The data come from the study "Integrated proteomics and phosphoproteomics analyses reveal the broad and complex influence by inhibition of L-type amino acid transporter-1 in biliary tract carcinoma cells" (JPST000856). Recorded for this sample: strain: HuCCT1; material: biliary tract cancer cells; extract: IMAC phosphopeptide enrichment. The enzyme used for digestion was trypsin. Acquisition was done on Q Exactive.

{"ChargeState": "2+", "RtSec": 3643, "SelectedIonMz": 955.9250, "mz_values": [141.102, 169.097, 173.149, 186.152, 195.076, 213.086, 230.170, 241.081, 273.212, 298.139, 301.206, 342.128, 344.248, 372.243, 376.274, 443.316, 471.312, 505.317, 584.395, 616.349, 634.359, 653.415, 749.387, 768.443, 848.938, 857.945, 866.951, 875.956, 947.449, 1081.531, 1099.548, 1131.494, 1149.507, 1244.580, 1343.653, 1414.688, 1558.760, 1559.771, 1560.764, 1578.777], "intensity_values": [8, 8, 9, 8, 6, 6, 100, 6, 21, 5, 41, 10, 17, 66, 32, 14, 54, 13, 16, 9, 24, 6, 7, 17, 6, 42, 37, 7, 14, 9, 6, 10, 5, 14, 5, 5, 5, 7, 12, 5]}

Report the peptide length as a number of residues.
Residue count: 12.

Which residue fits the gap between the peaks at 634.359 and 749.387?
The step is 115.028; aspartate (D) has residue mass 115.027 and matches it.

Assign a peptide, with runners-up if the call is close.
[+229.1629]-AAVLS[+79.9663]DS[+79.9663]EDEEK[+229.1629] [0.99]

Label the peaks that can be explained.
230.170: cleaved tag
273.212: a1
301.206: b1
344.248: a2
372.243: b2
376.274: y1
443.316: a3
471.312: b3
505.317: y2
584.395: b4
616.349: y3-18
634.359: y3
653.415: b5-98
749.387: y4
768.443: b6-98
947.449: y6-98